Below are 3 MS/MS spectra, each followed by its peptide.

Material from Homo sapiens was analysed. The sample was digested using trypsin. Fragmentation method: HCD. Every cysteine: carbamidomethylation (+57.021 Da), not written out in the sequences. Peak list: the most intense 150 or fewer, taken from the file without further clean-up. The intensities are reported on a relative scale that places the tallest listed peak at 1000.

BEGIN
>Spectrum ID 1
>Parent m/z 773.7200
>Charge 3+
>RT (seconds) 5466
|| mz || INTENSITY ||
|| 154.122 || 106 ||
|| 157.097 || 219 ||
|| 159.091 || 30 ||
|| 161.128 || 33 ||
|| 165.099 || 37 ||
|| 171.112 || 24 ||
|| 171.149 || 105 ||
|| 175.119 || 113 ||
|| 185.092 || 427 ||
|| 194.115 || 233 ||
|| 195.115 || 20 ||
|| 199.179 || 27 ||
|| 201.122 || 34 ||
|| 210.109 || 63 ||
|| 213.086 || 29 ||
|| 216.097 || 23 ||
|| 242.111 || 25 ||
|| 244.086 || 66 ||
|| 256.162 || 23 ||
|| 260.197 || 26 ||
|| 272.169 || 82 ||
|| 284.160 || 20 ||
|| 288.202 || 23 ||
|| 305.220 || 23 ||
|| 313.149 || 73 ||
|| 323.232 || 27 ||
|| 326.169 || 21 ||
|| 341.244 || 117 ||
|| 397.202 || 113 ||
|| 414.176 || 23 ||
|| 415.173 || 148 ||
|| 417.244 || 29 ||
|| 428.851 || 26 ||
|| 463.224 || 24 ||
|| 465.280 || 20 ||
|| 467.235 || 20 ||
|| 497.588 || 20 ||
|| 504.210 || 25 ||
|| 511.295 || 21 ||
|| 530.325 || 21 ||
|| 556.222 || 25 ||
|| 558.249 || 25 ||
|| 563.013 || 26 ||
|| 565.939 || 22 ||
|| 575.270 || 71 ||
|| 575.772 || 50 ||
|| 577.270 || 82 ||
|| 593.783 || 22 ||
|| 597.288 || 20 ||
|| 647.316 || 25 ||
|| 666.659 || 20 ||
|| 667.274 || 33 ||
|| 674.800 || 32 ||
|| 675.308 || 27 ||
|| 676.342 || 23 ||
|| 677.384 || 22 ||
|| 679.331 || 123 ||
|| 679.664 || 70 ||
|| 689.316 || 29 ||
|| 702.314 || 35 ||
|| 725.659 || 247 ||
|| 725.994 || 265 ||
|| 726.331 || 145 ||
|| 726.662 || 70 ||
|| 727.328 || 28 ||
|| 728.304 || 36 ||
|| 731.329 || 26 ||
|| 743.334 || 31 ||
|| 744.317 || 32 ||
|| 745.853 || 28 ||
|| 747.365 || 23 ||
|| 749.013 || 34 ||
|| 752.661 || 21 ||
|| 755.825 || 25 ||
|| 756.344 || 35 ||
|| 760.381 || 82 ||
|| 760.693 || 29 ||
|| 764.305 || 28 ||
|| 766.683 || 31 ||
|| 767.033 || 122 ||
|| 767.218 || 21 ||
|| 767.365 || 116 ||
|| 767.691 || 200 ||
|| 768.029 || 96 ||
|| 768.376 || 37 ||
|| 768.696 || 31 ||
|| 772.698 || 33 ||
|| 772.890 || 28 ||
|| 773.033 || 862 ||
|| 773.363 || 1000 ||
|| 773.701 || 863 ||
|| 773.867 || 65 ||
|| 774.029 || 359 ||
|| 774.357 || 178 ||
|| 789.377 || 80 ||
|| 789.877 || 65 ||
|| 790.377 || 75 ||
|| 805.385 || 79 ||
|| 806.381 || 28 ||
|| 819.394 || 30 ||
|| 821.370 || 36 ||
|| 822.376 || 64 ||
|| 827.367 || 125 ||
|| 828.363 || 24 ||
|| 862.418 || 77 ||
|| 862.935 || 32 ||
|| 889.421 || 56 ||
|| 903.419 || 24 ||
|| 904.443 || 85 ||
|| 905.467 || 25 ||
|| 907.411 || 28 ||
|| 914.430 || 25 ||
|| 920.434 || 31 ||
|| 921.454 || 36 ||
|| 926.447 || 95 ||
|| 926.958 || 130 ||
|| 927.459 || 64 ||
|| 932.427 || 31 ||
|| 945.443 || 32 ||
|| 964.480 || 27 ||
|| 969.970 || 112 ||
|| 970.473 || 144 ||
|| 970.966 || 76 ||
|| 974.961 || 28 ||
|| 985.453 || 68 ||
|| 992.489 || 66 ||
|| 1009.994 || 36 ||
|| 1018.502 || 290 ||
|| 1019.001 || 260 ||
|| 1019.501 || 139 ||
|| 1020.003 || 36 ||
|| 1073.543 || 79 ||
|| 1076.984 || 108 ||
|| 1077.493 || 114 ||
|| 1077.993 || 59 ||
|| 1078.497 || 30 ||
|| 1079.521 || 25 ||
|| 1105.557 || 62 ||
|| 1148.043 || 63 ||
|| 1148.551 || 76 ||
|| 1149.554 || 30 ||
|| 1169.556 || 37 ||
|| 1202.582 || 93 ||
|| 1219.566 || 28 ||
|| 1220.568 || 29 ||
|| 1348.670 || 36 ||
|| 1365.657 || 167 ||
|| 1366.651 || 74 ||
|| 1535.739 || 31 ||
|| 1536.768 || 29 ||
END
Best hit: [+42.0106]-AAVPSGASTGIYEALELRDNDK - 0.99
Modifications: acetylation on the N-terminus
Formula: C99H159N27O37
Theoretical neutral mass: 2318.1390 Da
Error: -0.4 ppm
Protein's organism: Homo sapiens
Precursor neutral mass: 2318.138 Da
Interpreted peaks:
a2	157.097
b2	185.092
SGA internal	216.097
PSG internal	242.111
a3	256.162
b3	284.160
PSGA internal	313.149
y5	647.316
y19+++	679.331
y19+++ 13C	679.664
y6	760.381
y15++	862.418
y7	889.421
y17++	926.447
y18++	969.970
y18++ 13C	970.473
y19-NH3++	1009.994
y19++	1018.502
y19++ 13C	1019.001
y19++ 13C2	1019.501
y19++ 13C3	1020.003
y9	1073.543
y10	1202.582
y11	1365.657
y11 13C	1366.651
y13	1535.739

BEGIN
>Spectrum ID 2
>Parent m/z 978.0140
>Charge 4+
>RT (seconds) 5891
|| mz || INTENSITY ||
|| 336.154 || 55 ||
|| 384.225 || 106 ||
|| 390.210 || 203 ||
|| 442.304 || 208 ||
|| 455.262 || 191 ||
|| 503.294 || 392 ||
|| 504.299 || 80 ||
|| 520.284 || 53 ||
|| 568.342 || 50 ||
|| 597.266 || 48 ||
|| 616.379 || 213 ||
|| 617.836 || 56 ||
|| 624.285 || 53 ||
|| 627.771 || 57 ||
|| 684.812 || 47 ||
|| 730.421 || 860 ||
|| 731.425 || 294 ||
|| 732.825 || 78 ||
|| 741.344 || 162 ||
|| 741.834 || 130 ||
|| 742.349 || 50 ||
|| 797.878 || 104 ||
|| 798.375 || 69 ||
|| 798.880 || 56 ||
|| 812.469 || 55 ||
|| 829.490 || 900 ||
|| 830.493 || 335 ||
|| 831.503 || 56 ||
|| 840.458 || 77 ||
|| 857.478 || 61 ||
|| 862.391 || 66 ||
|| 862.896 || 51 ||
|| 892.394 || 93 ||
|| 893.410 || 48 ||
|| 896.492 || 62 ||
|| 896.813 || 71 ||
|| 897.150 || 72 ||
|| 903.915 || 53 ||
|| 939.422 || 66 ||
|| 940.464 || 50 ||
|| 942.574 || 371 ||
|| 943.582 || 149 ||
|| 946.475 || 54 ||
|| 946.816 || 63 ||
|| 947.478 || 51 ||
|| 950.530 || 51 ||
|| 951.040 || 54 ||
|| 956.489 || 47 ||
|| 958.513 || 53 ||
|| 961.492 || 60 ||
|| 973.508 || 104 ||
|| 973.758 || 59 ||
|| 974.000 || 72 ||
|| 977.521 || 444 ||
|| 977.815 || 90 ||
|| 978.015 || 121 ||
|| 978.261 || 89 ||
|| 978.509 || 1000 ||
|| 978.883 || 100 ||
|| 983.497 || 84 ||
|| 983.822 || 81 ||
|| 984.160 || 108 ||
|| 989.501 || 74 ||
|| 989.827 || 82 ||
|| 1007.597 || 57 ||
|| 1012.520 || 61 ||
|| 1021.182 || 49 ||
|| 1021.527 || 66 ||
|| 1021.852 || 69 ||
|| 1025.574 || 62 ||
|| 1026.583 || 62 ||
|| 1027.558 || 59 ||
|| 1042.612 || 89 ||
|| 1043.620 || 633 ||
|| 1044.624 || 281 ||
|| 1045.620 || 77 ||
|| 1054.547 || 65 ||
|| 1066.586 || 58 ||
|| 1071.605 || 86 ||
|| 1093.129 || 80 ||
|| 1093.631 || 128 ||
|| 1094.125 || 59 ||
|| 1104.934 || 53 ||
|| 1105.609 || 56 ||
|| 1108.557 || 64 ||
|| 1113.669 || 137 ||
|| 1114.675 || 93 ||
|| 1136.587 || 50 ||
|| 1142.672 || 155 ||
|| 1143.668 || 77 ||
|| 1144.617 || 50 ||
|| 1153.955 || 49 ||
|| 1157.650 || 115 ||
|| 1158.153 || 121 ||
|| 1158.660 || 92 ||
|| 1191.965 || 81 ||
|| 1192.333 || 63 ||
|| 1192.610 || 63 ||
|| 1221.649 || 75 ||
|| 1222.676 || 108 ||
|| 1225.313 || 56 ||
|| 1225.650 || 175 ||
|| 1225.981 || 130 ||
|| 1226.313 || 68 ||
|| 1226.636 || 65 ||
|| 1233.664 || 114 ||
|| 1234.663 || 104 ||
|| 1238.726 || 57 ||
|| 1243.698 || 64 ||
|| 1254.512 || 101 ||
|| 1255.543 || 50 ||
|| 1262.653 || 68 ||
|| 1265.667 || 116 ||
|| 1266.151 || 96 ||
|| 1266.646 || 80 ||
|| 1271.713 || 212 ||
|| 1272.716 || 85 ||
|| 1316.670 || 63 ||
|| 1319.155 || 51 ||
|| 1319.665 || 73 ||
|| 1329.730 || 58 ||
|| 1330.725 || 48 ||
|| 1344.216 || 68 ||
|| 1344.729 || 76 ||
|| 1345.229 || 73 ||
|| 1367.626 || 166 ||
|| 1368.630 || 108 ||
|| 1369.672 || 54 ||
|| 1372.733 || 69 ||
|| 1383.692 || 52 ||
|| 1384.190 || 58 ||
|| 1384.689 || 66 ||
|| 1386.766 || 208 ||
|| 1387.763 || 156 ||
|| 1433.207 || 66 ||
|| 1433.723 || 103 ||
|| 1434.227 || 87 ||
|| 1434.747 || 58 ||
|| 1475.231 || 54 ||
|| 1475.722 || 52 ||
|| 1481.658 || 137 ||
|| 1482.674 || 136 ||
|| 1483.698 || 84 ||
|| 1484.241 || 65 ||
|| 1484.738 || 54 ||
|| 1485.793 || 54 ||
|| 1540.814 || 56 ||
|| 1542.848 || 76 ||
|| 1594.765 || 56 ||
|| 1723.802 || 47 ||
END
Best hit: AYTNFDAERDALNIETAIKTKGVDEVTIVNILTNR at M+1 - 0.90
Modifications: none
Formula: C170H279N47O58
Theoretical neutral mass: 3907.0327 Da
Protein's organism: Homo sapiens
Precursor neutral mass: 3908.027 Da (M+1 peak)
Interpreted peaks:
b3	336.154
y3	390.210
y4	503.294
y4 13C	504.299
b5	597.266
y5	616.379
b11++	627.771
y6	730.421
y6 13C	731.425
b13-NH3++	732.825
b13++	741.344
b14++	797.878
b14++ 13C	798.375
b14++ 13C2	798.880
y7-NH3	812.469
y7	829.490
y7 13C	830.493
y7 13C2	831.503
b15++	862.391
b15++ 13C	862.896
b16-H2O++	903.915
b17-H2O++	939.422
y8	942.574
y8 13C	943.582
y17++	950.530
y17++ 13C	951.040
parent-NH3++++	973.508
parent-NH3++++ 13C	973.758
parent-NH3++++ 13C2	974.000
b27+++	989.501
b27+++ 13C	989.827
y9-NH3	1026.583
y19++	1042.612
y9	1043.620
y9 13C	1044.624
y9 13C2	1045.620
y20++	1093.129
y20++ 13C	1093.631
y20++ 13C2	1094.125
y10	1142.672
y10 13C	1143.668
y21++	1157.650
y21++ 13C	1158.153
y21++ 13C2	1158.660
y33+++	1225.313
y33+++ 13C	1225.650
y33+++ 13C2	1225.981
y33+++ 13C3	1226.313
y11	1271.713
y11 13C	1272.716
b24++	1319.155
b24++ 13C	1319.665
b12	1367.626
b12 13C	1368.630
b25++	1383.692
b25++ 13C	1384.190
b25++ 13C2	1384.689
y12	1386.766
y12 13C	1387.763
b26++	1433.207
b27-NH3++	1475.231
b27-NH3++ 13C	1475.722
b13	1481.658
b13 13C	1482.674
y14	1542.848
b14	1594.765
b15	1723.802

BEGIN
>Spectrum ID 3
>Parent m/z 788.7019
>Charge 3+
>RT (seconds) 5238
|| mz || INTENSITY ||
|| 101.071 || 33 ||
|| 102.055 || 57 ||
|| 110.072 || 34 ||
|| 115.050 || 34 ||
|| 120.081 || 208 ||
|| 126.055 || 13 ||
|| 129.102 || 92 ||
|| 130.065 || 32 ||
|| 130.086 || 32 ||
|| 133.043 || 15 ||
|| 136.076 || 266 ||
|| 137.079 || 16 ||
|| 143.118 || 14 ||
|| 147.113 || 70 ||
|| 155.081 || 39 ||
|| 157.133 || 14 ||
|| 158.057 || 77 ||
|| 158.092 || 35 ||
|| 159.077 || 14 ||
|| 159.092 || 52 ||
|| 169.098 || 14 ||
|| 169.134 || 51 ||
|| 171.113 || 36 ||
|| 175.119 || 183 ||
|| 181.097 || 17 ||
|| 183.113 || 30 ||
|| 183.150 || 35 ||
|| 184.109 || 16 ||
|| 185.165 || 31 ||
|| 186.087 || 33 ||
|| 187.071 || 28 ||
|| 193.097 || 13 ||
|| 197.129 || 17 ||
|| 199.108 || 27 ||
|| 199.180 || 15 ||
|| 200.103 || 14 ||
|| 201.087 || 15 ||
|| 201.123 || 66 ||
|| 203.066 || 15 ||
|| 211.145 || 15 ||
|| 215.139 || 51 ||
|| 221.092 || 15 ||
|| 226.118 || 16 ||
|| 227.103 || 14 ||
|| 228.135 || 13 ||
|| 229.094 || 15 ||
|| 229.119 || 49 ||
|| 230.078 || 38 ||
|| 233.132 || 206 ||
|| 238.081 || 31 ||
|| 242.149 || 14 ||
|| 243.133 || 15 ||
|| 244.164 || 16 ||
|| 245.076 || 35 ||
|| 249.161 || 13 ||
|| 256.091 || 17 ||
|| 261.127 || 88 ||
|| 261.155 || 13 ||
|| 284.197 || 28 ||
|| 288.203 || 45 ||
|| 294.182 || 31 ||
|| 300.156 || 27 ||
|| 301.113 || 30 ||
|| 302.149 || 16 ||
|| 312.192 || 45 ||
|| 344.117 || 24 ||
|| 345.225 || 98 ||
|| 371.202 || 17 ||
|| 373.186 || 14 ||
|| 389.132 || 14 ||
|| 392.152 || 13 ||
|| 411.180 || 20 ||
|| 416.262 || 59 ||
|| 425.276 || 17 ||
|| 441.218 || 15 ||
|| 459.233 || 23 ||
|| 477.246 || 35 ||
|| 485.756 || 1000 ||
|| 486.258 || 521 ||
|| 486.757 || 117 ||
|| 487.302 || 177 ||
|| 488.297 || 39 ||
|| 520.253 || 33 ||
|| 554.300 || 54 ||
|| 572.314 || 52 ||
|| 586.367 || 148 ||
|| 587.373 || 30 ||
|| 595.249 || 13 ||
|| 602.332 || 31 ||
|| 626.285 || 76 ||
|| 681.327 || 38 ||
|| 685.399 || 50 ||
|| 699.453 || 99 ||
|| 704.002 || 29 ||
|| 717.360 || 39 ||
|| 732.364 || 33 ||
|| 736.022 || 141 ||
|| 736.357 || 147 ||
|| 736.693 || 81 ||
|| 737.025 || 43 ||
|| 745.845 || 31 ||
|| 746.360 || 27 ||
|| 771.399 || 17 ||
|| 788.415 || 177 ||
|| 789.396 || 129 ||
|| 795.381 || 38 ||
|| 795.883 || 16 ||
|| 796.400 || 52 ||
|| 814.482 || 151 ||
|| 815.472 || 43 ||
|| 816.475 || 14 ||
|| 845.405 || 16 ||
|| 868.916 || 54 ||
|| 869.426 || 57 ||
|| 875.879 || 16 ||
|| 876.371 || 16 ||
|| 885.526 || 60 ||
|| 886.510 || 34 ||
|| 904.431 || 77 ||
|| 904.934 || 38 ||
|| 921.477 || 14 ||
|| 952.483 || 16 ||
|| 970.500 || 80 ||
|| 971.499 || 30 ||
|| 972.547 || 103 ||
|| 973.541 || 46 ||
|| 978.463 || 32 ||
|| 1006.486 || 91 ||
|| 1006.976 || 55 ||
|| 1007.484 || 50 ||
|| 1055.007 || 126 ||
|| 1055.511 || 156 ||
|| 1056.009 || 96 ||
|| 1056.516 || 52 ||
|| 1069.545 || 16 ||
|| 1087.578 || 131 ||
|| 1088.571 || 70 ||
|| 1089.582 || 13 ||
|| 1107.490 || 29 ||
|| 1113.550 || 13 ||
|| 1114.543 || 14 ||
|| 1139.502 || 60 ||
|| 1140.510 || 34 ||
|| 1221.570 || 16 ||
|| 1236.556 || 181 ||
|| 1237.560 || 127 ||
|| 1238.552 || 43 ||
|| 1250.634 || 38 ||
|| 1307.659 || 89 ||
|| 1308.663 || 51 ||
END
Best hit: [+43.0058]-N[+0.9840]PPGFAFVEFEDPRDAADAVR - 0.90; alternatively [+43.0058]-NPPGFAFVEFEDPRDAADAVR at M+1 - 0.05
The 1 Da shift has two readings: isotope or deamidation.
Modifications: carbamylation on the N-terminus and deamidation on N1
Formula: C105H150N28O35
Theoretical neutral mass: 2363.0818 Da
Error: +0.9 ppm
Protein's organism: Homo sapiens
Precursor neutral mass: 2363.084 Da
Interpreted peaks, assuming the first:
imm E	102.055
imm F	120.081
y1-NH3	158.092
y1	175.119
b2-H2O	238.081
b2	256.091
PGF internal	302.149
y3	345.225
PGFA internal	373.186
b4-H2O	392.152
y9-NH3++	477.246
y9++	485.756
y9++ 13C	486.258
y9++ 13C2	486.757
PGFAF internal	520.253
y6	602.332
PRDAAD internal	626.285
y12++	681.327
y7	717.360
y20+++	736.022
y20+++ 13C	736.357
y20+++ 13C2	736.693
y20+++ 13C3	737.025
y13++	745.845
y14++	795.381
y14++ 13C	795.883
y15++	868.916
y15++ 13C	869.426
y16++	904.431
y16++ 13C	904.934
y9-H2O	952.483
y9	970.500
y9 13C	971.499
y18++	1006.486
y19++	1055.007
y19++ 13C	1055.511
y19++ 13C2	1056.009
y19++ 13C3	1056.516